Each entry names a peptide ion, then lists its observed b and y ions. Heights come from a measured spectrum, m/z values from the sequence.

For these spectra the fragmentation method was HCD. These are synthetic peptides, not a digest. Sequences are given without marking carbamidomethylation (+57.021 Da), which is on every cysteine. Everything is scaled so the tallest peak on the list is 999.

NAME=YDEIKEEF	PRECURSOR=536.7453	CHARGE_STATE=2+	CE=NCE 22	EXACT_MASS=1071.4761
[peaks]
166.0863:639 y1
279.0975:839 b2
295.1288:20 y2
408.1401:320 b3
424.1714:30 y3
454.2058:160 b7(2+)
521.2242:110 b4
552.2664:410 y4
649.3192:30 b5
665.3505:390 y5
778.3618:90 b6
794.3931:999 y6
907.4044:599 b7
909.4200:679 y7

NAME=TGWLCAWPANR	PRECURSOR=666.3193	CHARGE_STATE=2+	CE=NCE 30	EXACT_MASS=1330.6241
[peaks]
159.0764:40 b2
175.1190:150 y1
345.1557:519 b3
360.1990:20 y3
437.7031:30 y7(2+)
457.2518:799 y4
458.2398:180 b4
494.2451:20 y8(2+)
587.2847:20 y9(2+)
618.2704:20 b5
643.3311:380 y5
689.3076:30 b6
714.3682:430 y6
874.3988:999 y7
875.3868:270 b7
987.4829:490 y8

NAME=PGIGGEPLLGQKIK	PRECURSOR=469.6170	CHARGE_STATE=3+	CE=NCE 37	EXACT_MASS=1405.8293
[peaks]
147.1128:80 y1
155.0815:230 b2
260.1969:60 y2
268.1656:100 b3
287.1896:10 y5(2+)
325.1870:70 b4
343.7316:40 y6(2+)
382.2085:90 b5
388.2918:120 y3
448.8000:80 y8(2+)
511.2511:999 b6
516.3504:50 y4
573.3719:509 y5
608.3038:120 b7
686.4559:420 y6
721.3879:110 b8
799.5400:110 y7
896.5928:130 y8
1139.6783:20 y11

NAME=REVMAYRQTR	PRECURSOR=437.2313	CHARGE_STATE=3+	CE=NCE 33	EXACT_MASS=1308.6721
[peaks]
175.1190:360 y1
258.6336:20 b4(2+)
276.1666:130 y2
280.6668:30 y4(2+)
286.1510:170 b2
294.1521:20 b5(2+)
362.1985:40 y5(2+)
385.2194:639 b3
397.7170:60 y6(2+)
404.2252:360 y3
453.7343:200 b7(2+)
463.2373:150 y7(2+)
512.7715:500 y8(2+)
516.2599:480 b4
517.7637:90 b8(2+)
568.2875:240 b9(2+)
577.2928:999 y9(2+)
587.2970:519 b5
723.3896:30 y5
750.3604:100 b6
794.4268:10 y6

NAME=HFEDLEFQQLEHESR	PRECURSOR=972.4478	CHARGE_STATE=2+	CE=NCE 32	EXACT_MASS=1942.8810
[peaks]
175.1190:80 y1
262.1510:300 y2
285.1346:999 b2
391.1936:130 y3
414.1772:150 b3
528.2525:400 y4
529.2042:380 b4
587.2860:30 y9(2+)
642.2882:170 b5
657.2951:210 y5
765.8628:30 y12(2+)
770.3792:200 y6
771.3308:260 b6
830.3841:40 y13(2+)
898.4377:230 y7
903.9183:110 y14(2+)
918.3992:120 b7
1026.4963:220 y8
1046.4578:80 b8
1173.5647:430 y9
1287.6005:50 b10
1302.6073:340 y10
1415.6914:240 y11
1530.7183:210 y12
1659.7609:420 y13
1806.8293:140 y14

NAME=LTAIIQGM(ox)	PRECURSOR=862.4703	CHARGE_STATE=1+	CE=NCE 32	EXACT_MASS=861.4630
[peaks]
166.0532:403 y1
215.1390:119 b2
223.0747:507 y2
286.1761:835 b3
351.1333:492 y3
399.2602:999 b4
464.2173:328 y4
512.3442:119 b5

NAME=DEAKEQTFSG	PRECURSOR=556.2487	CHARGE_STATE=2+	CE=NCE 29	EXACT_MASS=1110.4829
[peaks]
163.0713:999 y2
245.0768:529 b2
310.1397:120 y3
316.1139:90 b3
351.1587:20 b6(2+)
401.6825:140 b7(2+)
411.1874:30 y4
444.2089:60 b4
475.2167:20 b8(2+)
518.7327:120 b9(2+)
539.2460:20 y5
573.2515:80 b5
701.3101:150 b6
796.3835:80 y7
802.3577:380 b7
867.4207:190 y8
949.4261:140 b8

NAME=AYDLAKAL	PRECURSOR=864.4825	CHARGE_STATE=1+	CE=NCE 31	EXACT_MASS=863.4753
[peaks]
235.1077:120 b2
331.2340:330 y3
350.1347:999 b3
402.2711:110 y4
463.2187:280 b4
515.3552:40 y5
534.2559:220 b5
662.3508:40 b6
733.3879:350 b7

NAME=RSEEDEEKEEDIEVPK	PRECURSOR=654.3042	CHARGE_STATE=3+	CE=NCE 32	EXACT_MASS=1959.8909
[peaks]
147.1128:160 y1
244.1656:999 y2
343.2340:90 y3
373.1830:20 b3
472.2766:40 y4
502.2256:90 b4
543.7875:90 y9(2+)
566.7413:130 b9(2+)
585.3607:70 y5
608.3088:20 y10(2+)
617.2526:300 b5
631.2626:190 b10(2+)
688.7761:330 b11(2+)
700.3876:50 y6
745.3181:130 b12(2+)
746.2952:280 b6
794.8649:20 y13(2+)
809.8394:230 b13(2+)
829.4302:90 y7
859.3736:160 b14(2+)
875.3377:450 b7
958.4728:150 y8
1003.4327:100 b8
1086.5677:20 y9
1132.4753:40 b9
1261.5178:10 b10
1376.5448:20 b11

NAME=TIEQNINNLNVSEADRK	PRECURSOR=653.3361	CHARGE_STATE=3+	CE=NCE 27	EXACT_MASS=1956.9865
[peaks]
215.1390:310 b2
303.2139:70 y2
344.1816:60 b3
353.1799:30 y6(2+)
402.7141:20 y7(2+)
418.2408:10 y3
459.7356:20 y8(2+)
472.2402:20 b4
489.2780:40 y4
516.2776:30 y9(2+)
573.2991:40 y10(2+)
586.2831:20 b5
618.3206:40 y5
630.3206:290 y11(2+)
686.8626:140 y12(2+)
699.3672:20 b6
705.3526:190 y6
743.8840:290 y13(2+)
804.4210:70 y7
807.9133:260 y14(2+)
813.4101:30 b7
872.4346:999 y15(2+)
918.4639:130 y8
927.4531:30 b8
928.9767:20 y16(2+)
1031.5480:30 y9
1040.5371:10 b9
1145.5909:30 y10
1259.6339:60 y11